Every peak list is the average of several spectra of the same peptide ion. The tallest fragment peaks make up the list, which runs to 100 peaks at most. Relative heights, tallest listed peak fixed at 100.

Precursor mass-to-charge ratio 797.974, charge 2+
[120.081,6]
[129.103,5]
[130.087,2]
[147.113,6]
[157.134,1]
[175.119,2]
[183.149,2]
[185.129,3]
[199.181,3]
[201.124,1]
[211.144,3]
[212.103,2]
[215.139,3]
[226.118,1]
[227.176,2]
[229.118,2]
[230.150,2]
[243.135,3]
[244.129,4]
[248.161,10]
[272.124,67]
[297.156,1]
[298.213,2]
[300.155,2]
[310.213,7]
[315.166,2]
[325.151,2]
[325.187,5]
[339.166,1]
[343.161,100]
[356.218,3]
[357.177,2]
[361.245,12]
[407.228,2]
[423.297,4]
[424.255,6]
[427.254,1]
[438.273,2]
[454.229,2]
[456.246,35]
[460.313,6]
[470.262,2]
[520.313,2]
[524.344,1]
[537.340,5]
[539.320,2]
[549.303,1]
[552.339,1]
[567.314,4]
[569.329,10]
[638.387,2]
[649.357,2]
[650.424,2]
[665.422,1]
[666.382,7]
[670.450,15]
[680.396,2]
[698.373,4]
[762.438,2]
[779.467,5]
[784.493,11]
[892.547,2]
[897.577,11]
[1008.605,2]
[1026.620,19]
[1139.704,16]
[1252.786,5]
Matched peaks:
m/z 147.113: y1
m/z 248.161: y2
m/z 361.245: y3
m/z 460.313: y4
m/z 670.450: y6
m/z 784.493: y7
m/z 897.577: y8
m/z 1026.620: y9
m/z 1139.704: y10
m/z 1252.786: y11
m/z 272.124: b2
m/z 343.161: b3
m/z 456.246: b4
m/z 569.329: b5
m/z 698.373: b6
m/z 129.103: y1-H2O
m/z 130.087: y1-NH3
m/z 230.150: y2-H2O
m/z 1008.605: y9-H2O
m/z 325.151: b3-H2O
m/z 244.129: a2
m/z 315.166: a3
m/z 157.134: int. LA-CO
m/z 183.149: int. PL-CO
m/z 185.129: int. LA
m/z 199.181: int. LI-CO
m/z 211.144: int. PL
m/z 212.103: int. NP
m/z 215.139: int. IT
m/z 227.176: int. LI
m/z 243.135: int. IE
m/z 298.213: int. LAL
m/z 310.213: int. PLV
m/z 325.187: int. INP
m/z 339.166: int. EIN-H2O
m/z 356.218: int. LIE
m/z 357.177: int. EIN
m/z 423.297: int. PLVI
m/z 424.255: int. NPLV
m/z 427.254: int. ALIE
m/z 438.273: int. INPL
m/z 454.229: int. EINP
m/z 470.262: int. IEIN
m/z 524.344: int. PLVIT
Shortlist:
* [+43.0058]-DLALIEINPLVITK [near certain]
Molecular formula: C73H127N17O22
Calculated monoisotopic mass: 1593.9342 Da
Share of listed intensity explained: 88%
Protein: Succinate--CoA ligase [ADP-forming] subunit beta (sucC, P0A836)

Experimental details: The sample originates from Escherichia coli. Fragmented using HCD.